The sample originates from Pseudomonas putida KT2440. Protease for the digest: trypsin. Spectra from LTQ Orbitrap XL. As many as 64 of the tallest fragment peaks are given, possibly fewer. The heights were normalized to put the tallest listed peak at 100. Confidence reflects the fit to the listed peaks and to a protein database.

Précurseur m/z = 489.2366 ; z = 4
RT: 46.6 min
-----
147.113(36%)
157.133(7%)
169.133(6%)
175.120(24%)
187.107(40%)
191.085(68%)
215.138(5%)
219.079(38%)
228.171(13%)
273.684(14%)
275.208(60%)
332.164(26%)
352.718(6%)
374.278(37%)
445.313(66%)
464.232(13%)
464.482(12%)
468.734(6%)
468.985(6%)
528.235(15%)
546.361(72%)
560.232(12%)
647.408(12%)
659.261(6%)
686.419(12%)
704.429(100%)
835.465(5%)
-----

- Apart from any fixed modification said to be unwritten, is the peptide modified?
  Yes, it has oxidation on M1.

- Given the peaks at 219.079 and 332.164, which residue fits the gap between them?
  Gap of 113.085 observed, consistent with residue mass 113.084 for leucine or isoleucine (L/I).

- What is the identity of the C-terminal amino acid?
  Lysine, i.e. K.

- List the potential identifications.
  M(ox)ALEGKDDNEMGTTAVKK
Confidence in the match: almost certain

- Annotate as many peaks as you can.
  704.429 y7 | 546.361 y5 | 191.085 a2 | 445.313 y4 | 275.208 y2 | 219.079 b2 | 374.278 y3 | 147.113 y1 | 332.164 b3 | 273.684 y5++ | 228.171 int(VK) | 560.232 b10++ | 686.419 y7-H2O | 647.408 y6 | 352.718 y7++ | 835.465 y8

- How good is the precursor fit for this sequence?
  From the calculated m/z, 489.2369, an error of -0.5 ppm follows.

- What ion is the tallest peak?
  The peak at m/z 704.429 is assigned to y7, which represents the last 7 residues (GTTAVKK), charge 1+.